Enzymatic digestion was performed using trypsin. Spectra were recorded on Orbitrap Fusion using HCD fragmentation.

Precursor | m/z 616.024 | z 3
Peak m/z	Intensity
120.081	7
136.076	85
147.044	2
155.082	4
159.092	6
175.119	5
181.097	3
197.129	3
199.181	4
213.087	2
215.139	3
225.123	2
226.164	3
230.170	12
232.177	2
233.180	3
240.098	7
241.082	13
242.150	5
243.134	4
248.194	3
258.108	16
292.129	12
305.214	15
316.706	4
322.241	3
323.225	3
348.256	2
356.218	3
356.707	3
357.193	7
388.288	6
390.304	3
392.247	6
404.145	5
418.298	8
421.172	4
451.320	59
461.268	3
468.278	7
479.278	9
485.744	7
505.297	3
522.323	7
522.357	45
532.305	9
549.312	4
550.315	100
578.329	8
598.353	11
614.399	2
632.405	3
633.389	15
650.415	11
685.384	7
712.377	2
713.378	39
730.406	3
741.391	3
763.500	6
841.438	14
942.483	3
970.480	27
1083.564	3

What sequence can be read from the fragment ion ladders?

Taking the precursor at m/z 616.024 with its charge of 3+, we get a neutral mass of 1845.050 Da.

Start at 19.018 (water plus a proton) and follow the y series from the C-terminus:
y1 451.320: +432.302 = K(+304.21)
y2 522.357: +71.037 = A
y3 650.415: +128.058 = Q
y4 763.500: +113.085 = L/I
From the final y ion to the full peptide (MH+): 1082.56 = an unresolved gap

b ladder (N-terminus first), start = proton (1.007):
b1 392.247: +391.240 = S with the terminal +304.21
b2 479.278: +87.031 = S
b3 550.315: +71.037 = A
b4 713.378: +163.063 = Y
b5 841.438: +128.060 = Q
b6 970.480: +129.042 = E
b7 1083.564: +113.084 = L/I

Match: (+304.21)-SSAYQELLQAK(+304.21), calculated mass 1845.049 Da. The masses do not tell L from I, so that choice is not read from the ladders.

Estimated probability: 99%
Peak identities: y1 (451.320); y1(2+) (226.164); y2 (522.357); y3 (650.415); y4 (763.500); b1 (392.247); b2 (479.278); b3 (550.315); b4 (713.378); b5 (841.438); b6 (970.480); b7 (1083.564); y3-H2O (632.405); y3-NH3 (633.389); b2-H2O (461.268); b3-H2O (532.305); a3 (522.323); a4 (685.384); a6 (942.483); int EL-CO (215.139); int EL-H2O (225.123); int QE-H2O (240.098); int LQ (242.150); int EL (243.134); int QE (258.108); int YQ (292.129); int ELL (356.218); int YQE (421.172); imm. Y (136.076); tag ion (305.214)